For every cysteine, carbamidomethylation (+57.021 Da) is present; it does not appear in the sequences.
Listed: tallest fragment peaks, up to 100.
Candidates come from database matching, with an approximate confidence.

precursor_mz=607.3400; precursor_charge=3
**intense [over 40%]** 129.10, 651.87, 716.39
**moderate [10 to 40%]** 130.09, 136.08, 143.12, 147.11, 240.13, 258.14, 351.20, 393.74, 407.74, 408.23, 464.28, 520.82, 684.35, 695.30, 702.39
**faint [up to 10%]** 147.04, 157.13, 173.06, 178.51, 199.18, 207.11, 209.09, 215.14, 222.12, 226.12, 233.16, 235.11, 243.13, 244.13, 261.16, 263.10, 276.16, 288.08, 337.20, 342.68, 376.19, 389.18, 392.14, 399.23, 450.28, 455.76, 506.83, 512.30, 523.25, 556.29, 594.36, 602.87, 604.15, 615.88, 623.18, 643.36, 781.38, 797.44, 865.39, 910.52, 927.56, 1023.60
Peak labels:
ion	m/z
y1-H2O	129.10
y1-NH3	130.09
Y immonium	136.08
y1	147.11
int(EI-CO)	215.14
int(FD-CO)	235.11
int(EI)	243.13
y2-H2O	258.14
int(FD)	263.10
y2	276.16
b5-NH3++	342.68
b5++	351.20
int(LFD)	376.19
int(PYQ)	389.18
b6-NH3++	399.23
b6++	407.74
b7-NH3++	455.76
b7++	464.28
b8-NH3++	512.30
b8++	520.82
b4-NH3	556.29
b9++	594.36
b10-NH3++	643.36
b10++	651.87
b5-NH3	684.35
b11++	716.39
b6-NH3	797.44
b7-NH3	910.52
b7	927.56
b8-NH3	1023.60
Proposed peptide: RRPYQIILFDEIEK
Confidence: near certain
Elemental formula: C84H134N22O23; Explained intensity: 69%; Bond coverage: 9 of 13; Neutral mass: 1818.998 Da

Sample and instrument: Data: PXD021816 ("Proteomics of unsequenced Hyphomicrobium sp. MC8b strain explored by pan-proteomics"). The biological material was derived from Hyphomicrobium sp. MC8b. Recorded for this sample: strain: MC8b; material: cells; medium: mineral minimal medium; time: exponential phase; genome: PRJEB40967. The digest was prepared with trypsin. Acquisition instrument: Q Exactive HF.